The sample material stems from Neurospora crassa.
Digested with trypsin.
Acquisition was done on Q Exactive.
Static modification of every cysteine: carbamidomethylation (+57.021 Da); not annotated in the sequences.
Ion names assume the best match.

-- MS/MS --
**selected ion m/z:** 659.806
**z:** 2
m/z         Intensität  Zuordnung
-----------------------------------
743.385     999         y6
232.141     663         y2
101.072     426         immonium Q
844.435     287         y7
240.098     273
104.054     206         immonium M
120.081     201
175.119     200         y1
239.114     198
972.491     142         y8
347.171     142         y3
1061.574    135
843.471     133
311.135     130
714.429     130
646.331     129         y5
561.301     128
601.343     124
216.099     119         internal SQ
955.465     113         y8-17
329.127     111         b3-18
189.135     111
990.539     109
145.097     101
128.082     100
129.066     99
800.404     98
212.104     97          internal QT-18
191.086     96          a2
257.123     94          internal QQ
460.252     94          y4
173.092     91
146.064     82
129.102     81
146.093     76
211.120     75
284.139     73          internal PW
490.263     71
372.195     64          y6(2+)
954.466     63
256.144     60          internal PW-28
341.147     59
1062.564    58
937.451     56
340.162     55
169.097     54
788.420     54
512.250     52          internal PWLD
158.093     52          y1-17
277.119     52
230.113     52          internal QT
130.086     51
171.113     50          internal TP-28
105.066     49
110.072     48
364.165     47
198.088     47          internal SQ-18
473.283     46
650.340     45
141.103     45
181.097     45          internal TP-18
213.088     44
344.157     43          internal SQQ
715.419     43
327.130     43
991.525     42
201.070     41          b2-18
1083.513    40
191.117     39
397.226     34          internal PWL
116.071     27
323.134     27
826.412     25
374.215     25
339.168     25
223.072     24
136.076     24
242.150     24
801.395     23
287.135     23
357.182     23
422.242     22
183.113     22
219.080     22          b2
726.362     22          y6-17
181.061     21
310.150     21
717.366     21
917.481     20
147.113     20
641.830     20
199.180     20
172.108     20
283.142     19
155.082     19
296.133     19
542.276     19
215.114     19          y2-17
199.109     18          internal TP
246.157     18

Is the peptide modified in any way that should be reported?
Negative.

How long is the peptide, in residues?
Peptide length = 11 residues.

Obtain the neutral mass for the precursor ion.
It comes to 1317.597 Da, via (m/z − 1.00728) × 2.

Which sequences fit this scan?
MSQQTPWLDGR
Certainty: highly likely, 90%
Alternative assignments: none found